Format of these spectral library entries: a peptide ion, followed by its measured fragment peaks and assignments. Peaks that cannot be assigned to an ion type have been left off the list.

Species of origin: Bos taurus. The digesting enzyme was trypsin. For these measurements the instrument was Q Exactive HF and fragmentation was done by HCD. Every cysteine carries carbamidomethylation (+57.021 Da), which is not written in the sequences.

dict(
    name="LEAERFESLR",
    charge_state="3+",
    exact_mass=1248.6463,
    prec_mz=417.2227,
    mzs=[158.092,175.119,215.139,243.134,288.202,375.232,504.268,560.280,568.788,651.339],
    intensities=[24,100,79,27,16,16,63,12,48,18],
    label=["y1-NH3","y1","a2","b2","y2","y3","y4","y9-NH3 2+","y9 2+","y5"]
)
Probability: 99%

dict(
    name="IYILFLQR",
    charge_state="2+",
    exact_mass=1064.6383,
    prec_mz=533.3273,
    mzs=[175.118,249.160,277.155,563.329,676.412,789.494],
    intensities=[42,100,47,48,60,70],
    label=["y1","a2","b2","y4","y5","y6"]
)
Probability: 99%